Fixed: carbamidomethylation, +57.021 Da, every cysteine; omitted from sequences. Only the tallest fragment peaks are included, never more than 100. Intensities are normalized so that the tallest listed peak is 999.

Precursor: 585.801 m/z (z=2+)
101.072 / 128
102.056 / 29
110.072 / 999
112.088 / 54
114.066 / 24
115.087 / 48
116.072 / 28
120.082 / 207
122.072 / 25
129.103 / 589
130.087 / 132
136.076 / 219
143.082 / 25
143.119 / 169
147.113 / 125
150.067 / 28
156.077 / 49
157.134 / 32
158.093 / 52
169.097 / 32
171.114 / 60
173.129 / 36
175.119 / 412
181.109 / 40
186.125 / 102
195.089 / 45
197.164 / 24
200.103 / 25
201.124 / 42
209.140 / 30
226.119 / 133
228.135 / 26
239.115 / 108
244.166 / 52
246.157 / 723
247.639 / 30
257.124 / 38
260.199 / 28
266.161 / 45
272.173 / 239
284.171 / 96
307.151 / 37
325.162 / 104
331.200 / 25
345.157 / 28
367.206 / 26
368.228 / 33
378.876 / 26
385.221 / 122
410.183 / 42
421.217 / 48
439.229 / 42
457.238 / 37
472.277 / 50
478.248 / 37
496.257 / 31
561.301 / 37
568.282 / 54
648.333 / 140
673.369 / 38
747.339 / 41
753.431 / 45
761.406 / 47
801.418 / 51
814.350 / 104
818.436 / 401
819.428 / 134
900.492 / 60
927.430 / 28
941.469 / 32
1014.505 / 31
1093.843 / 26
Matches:
#1 GSAHGLSSIDAR (strong)
Molecular formula: C47H79N17O18; Monoisotopic mass: 1169.5789 Da; Matched intensity: 46%; Protein match: Uncharacterized protein (NCU07191, Q7RZ13)
Annotation:
* 175.119 = y1+
* 246.157 = y2+
* 561.301 = y5+
* 648.333 = y6+
* 761.406 = y7+
* 818.436 = y8+
* 478.248 = y9++
* 410.183 = b5+
* 158.093 = y1-NH3+
* 457.238 = y4-NH3+
* 801.418 = y8-NH3+
* 143.119 = internal GL-CO
* 171.114 = internal GL
* 173.129 = internal LS-CO
* 195.089 = internal HG
* 201.124 = internal LS
* 110.072 = imm(H)
* 112.088 = imm(R-NH3)

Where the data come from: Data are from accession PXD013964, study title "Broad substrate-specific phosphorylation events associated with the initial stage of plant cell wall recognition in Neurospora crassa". The sample was obtained from Neurospora crassa. The study asks how Neurospora crassa changes protein phosphorylation in the first minutes after sensing plant cell wall-related sugars. Sucrose-grown wild-type mycelium was starved briefly, then shifted for 2 min to D-galacturonic acid plus L-rhamnose, D-glucose, D-xylose, cellobiose or glucomannodextrins, or kept for 1 h without carbon, with 4 biological replicates. Global proteome and IMAC-enriched phosphoproteome were measured label-free. The sample: strain: FGSC 2489; genotype: wild type; medium: Vogel's salts, pre-grown on 2% sucrose; treatment: cellobiose; dose: 0.5%; time: 2 minute. Digestion: trypsin. Instrument for these spectra: Q Exactive.